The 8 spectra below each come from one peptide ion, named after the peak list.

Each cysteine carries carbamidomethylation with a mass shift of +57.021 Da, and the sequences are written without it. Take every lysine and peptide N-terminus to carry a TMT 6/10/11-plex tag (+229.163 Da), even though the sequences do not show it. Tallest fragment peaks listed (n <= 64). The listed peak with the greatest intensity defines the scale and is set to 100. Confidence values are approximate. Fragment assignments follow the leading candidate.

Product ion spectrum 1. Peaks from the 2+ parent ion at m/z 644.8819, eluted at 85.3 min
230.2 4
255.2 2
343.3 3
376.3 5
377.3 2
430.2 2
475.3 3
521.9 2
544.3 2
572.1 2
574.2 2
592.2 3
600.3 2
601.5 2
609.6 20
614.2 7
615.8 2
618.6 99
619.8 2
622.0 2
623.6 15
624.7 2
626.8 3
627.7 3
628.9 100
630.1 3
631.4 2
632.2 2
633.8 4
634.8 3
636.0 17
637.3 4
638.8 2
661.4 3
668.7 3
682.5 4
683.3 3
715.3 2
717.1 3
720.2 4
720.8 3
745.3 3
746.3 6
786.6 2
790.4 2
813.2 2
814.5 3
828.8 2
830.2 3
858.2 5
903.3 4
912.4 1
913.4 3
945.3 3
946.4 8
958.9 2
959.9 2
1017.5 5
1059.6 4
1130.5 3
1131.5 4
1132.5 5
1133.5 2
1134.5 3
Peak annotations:
| m/z | ion |
|---|---|
| 790.4 | b5 |
| 1017.5 | b7 +LN |
| 636.0 | p-H2O²⁺ |
Proposed peptides:
* TQLFALNPR | 90%
Elemental formula: C56[13C]4H98N15[15N]O15
Calculated monoisotopic mass: 1287.7502 Da
Protein: Protocadherin gamma-A4 (Pcdhga4, Q91XY4)
Observed mass: 1287.749 Da
Residues the ladder does not order: T1-A5, L6-N7, P8-R9

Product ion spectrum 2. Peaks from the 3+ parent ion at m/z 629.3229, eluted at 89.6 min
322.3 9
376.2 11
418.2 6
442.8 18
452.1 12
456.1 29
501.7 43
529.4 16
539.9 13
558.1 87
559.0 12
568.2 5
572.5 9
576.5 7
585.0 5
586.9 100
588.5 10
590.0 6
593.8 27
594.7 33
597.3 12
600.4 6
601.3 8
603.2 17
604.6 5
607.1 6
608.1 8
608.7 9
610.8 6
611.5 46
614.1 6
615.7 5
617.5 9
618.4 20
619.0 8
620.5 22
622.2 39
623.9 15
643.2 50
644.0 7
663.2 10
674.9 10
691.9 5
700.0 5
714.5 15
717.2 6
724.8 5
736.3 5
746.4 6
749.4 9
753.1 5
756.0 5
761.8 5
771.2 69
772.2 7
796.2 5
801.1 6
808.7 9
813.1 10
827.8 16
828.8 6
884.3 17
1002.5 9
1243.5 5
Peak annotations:
| m/z | ion |
|---|---|
| 418.2 | y3 +WGR |
| 643.2 | y5 +PQ |
| 322.3 | y5²⁺ |
| 714.5 | y6 +A |
| 771.2 | y7 +G |
| 884.3 | y8 +L |
| 442.8 | y8²⁺ |
| 572.5 | y10²⁺ +CV |
| 452.1 | b7²⁺ |
| 1002.5 | b8 +V |
| 501.7 | b8²⁺ |
| 558.1 | b9²⁺ +L |
| 586.9 | b10²⁺ +G |
| 1243.5 | b11 +A |
| 622.2 | b11²⁺ |
| 827.8 | b14²⁺ +PQW |
| 601.3 | a5 |
| 644.0 | y5 isotope |
| 772.2 | y7 isotope |
Proposed peptides:
* AGDVGNCVLGAPQWGR | 90%
Elemental formula: C78[13C]4H129N24[15N]O24S
Calculated monoisotopic mass: 1884.9468 Da
Protein: Raftlin (Rftn1, Q6A0D4)
Observed mass: 1884.947 Da
Residues the ladder does not order: A1-N6, P12-Q13, G15-R16

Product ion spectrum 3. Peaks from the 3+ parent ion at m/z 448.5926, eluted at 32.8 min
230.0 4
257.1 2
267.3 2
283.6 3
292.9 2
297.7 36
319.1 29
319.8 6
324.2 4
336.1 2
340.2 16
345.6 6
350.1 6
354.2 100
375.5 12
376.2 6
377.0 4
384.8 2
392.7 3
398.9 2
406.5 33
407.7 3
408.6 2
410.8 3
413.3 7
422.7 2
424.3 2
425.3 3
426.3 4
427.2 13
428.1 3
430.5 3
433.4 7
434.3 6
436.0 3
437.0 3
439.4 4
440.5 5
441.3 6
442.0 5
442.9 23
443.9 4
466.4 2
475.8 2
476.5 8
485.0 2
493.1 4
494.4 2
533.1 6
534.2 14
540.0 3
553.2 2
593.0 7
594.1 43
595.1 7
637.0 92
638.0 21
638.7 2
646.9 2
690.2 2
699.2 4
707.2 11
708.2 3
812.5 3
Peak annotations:
| m/z | ion |
|---|---|
| 540.0 | y4 |
| 637.0 | y5 +P |
| 319.1 | y5²⁺ |
| 375.5 | y6²⁺ +L |
| 594.1 | b3 +INH |
| 297.7 | b3²⁺ |
| 707.2 | b4 +L |
| 354.2 | b4²⁺ |
| 595.1 | b3 isotope |
| 638.0 | y5 isotope |
| 708.2 | b4 isotope |
Proposed peptides:
* INHLPYTTR | 85%
Elemental formula: C58[13C]4H99N16[15N]O16
Calculated monoisotopic mass: 1342.7560 Da
Protein: Transmembrane protein 177 (Tmem177, Q8BPE4)
Observed mass: 1342.756 Da
Residues the ladder does not order: I1-H3, Y6-R9

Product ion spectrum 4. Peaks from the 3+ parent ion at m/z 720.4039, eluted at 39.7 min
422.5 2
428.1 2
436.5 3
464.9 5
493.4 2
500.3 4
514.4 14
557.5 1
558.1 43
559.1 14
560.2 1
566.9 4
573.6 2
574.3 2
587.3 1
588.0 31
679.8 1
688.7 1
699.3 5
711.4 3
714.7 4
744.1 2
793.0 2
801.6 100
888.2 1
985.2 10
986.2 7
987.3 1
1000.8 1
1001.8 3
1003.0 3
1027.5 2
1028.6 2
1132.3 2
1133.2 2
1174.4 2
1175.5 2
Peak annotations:
| m/z | ion |
|---|---|
| 558.1 | y5 |
| 888.2 | y8 +SQD |
| 985.2 | y9 +P |
| 493.4 | y9²⁺ |
| 566.9 | y10²⁺ +F |
| 464.9 | b5²⁺ |
| 1027.5 | b6 +V |
| 514.4 | b6²⁺ |
| 1174.4 | b7 +F |
| 588.0 | b7²⁺ |
| 801.6 | b11²⁺ |
| 986.2 | y9 isotope |
Proposed peptides:
* KQGVGVFPSQDPAQSR | 99%
Elemental formula: C89[13C]8H157N25[15N]2O28
Calculated monoisotopic mass: 2158.1900 Da
Protein: Isoform 2 of Synergin gamma (Synrg, Q5SV85-2)
Observed mass: 2158.190 Da
Residues the ladder does not order: K1-G5, S9-D11, P12-R16

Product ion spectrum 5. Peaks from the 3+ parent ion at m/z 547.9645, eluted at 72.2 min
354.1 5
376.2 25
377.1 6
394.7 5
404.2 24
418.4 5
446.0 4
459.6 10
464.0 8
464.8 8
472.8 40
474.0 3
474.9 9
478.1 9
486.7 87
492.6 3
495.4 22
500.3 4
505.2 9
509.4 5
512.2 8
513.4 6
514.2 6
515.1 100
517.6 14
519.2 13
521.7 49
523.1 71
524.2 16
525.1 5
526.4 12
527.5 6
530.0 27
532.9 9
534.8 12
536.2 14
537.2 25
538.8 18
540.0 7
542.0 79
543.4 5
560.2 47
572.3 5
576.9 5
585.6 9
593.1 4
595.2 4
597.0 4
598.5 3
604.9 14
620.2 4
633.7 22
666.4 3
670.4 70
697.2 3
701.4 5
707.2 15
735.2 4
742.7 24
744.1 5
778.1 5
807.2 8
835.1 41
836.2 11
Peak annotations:
| m/z | ion |
|---|---|
| 376.2 | y1 +K |
| 523.1 | y2 +F |
| 670.4 | y3 +F |
| 807.2 | y4 +H |
| 404.2 | y4²⁺ |
| 446.0 | b2 +ES |
| 707.2 | b4 +FN |
| 835.1 | b5 +Q |
| 486.7 | b6²⁺ +H |
| 560.2 | b7²⁺ +F |
| 505.2 | y2-H2O |
| 542.0 | p-H2O³⁺ |
| 377.1 | y1 isotope |
| 524.2 | y2 isotope |
| 836.2 | b5 isotope |
Proposed peptides:
* ESFNQHFFK | 99%
Elemental formula: C72[13C]8H114N16[15N]2O19
Calculated monoisotopic mass: 1640.8717 Da
Protein: Semaphorin-4D (Sema4d, O09126)
Observed mass: 1640.872 Da
Residues the ladder does not order: E1-S2, F3-N4

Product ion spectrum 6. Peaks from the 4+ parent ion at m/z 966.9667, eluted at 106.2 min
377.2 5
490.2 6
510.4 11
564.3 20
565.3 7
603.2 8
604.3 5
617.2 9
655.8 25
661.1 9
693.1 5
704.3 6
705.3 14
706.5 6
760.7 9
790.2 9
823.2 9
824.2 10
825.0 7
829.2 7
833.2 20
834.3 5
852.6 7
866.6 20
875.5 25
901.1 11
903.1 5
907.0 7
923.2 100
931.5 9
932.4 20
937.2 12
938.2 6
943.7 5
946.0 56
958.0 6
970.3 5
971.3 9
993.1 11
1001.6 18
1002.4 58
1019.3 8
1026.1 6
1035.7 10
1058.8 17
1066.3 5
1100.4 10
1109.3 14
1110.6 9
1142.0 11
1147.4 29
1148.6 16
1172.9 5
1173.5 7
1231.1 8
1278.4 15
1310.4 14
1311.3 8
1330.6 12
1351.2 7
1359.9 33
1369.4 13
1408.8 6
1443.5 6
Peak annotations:
| m/z | ion |
|---|---|
| 661.1 | y5 |
| 790.2 | y6 +E |
| 937.2 | y7 +F |
| 1100.4 | y8 +Y |
| 1310.4 | y10 +PL |
| 655.8 | y10²⁺ |
| 1002.4 | y16²⁺ |
| 1058.8 | y17²⁺ +L |
| 1109.3 | y18²⁺ +T |
| 1172.9 | y19²⁺ +Q |
| 1359.9 | y22²⁺ +PYI |
| 833.2 | b6 |
| 1019.3 | b7 +W |
| 1147.4 | b8 +Q |
| 1278.4 | b20²⁺ |
| 971.3 | b15-H2O²⁺ |
| 834.3 | b6 isotope |
| 938.2 | y7 isotope |
| 1311.3 | y10 isotope |
Proposed peptides:
* ASPNSFWQPYIQTLPSEYDTPLYFEEEEVR | 90%
Elemental formula: C176[13C]4H255N38[15N]O56
Calculated monoisotopic mass: 3863.8409 Da
Protein: Actin-histidine N-methyltransferase (Setd3, Q91WC0)
Observed mass: 3863.838 Da
Residues the ladder does not order: A1-F6, P9-I11, P15-T20, P21-L22, E26-R30

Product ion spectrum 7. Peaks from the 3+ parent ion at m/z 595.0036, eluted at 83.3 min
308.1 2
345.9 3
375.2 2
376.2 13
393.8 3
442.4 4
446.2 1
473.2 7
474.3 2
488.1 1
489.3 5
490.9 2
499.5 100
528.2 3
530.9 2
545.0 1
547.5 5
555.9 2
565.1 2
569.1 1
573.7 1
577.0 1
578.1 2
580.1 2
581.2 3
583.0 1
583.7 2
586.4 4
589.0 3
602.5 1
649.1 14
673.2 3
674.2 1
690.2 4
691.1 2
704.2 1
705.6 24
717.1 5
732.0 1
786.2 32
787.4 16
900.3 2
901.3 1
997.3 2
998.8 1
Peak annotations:
| m/z | ion |
|---|---|
| 690.2 | y6 |
| 900.3 | y8 +PL |
| 997.3 | y9 +P |
| 499.5 | y9²⁺ |
| 555.9 | y10²⁺ +I |
| 673.2 | b4 |
| 786.2 | b5 +I |
| 589.0 | p-H2O³⁺ |
| 674.2 | b4 isotope |
| 691.1 | y6 isotope |
| 787.4 | b5 isotope |
| 901.3 | y8 isotope |
Proposed peptides:
* INSEIPPLPFPSSR | 90%
Elemental formula: C79[13C]4H132N19[15N]O23
Calculated monoisotopic mass: 1781.9879 Da
Protein: HECT-type E3 ubiquitin transferase (Herc1, E9PZP8)
Observed mass: 1781.989 Da
Residues the ladder does not order: I1-E4, P7-L8, P9-R14

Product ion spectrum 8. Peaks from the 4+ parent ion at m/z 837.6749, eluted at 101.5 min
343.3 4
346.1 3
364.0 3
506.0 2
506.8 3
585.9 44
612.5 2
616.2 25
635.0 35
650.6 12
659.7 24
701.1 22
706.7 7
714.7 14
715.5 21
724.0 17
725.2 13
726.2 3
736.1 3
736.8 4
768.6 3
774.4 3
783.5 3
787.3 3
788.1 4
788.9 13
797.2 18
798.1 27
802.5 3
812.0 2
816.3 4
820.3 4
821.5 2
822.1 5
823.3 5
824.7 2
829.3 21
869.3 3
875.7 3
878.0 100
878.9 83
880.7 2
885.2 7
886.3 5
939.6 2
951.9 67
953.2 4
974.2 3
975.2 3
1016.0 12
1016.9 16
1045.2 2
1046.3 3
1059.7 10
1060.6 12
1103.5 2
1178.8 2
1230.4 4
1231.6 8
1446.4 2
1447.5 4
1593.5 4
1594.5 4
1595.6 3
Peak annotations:
| m/z | ion |
|---|---|
| 829.3 | y11²⁺ |
| 878.0 | y12²⁺ +P |
| 585.9 | y12³⁺ |
| 951.9 | y13²⁺ +F |
| 635.0 | y13³⁺ |
| 1016.0 | y14²⁺ +E |
| 1059.7 | y15²⁺ +S |
| 343.3 | b1 +L |
| 612.5 | b4 +GPD |
| 1230.4 | b9 |
| 724.0 | b11²⁺ +SE |
| 1593.5 | b12 +F |
| 797.2 | b12²⁺ |
| 701.1 | y9²⁺ or y15-H2O³⁺ |
| 1594.5 | b12 isotope |
Proposed peptides:
* LGPDLCCGQSEFPWAPQLYLHCLK | 99%
Elemental formula: C146[13C]8H233N35[15N]2O40S3
Calculated monoisotopic mass: 3346.6707 Da
Protein: Protein dispatched homolog 2 (Disp2, Q8CIP5)
Observed mass: 3346.670 Da
Residues the ladder does not order: G2-D4, L5-Q9, W14-K24

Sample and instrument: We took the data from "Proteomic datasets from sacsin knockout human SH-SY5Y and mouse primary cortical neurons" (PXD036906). Sample source (organism): Mus musculus. The digestion used trypsin. How were the ions fragmented? By CID. Expect fragment mass errors of up to 0.5 m/z.